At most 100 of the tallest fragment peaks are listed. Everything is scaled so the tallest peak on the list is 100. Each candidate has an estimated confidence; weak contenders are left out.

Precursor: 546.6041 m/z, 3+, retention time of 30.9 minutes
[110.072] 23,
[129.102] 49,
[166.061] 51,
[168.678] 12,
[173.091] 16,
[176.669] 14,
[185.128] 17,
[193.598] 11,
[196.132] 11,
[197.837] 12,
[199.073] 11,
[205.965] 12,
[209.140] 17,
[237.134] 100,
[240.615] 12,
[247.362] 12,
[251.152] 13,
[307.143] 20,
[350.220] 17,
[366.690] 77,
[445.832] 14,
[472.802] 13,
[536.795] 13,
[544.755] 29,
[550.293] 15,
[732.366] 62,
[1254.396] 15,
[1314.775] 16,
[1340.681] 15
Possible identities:
1. VHLAEPSGDPAKEC(cam)K [0.90]
Modifications: carbamidomethylation on C14 | Theoretical neutral mass: 1636.7879 Da | Error: +1.6 ppm | Bond coverage: 5 of 14 | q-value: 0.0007 | Precursor neutral mass: 1636.790 Da | Order not fixed by the main ion series: V1-H2, A4-E5, P6-D9, P10-E13, C14-K15
Assigned peaks: 307.143 (y2), 732.366 (y6), 366.690 (y6^2+), 544.755 (y10^2+), 237.134 (b2), 350.220 (b3), 550.293 (b5), 129.102 (y1-H2O), 209.140 (a2), 185.128 (int(LA)), 251.152 (int(HL)), 110.072 (immonium H)

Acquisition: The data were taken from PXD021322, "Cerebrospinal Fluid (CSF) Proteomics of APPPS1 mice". The sample derives from Mus musculus. The sample: material: cerebrospinal fluid; time: adult. For digestion, trypsin was used. Precursors were fragmented using HCD; instrument: Q Exactive.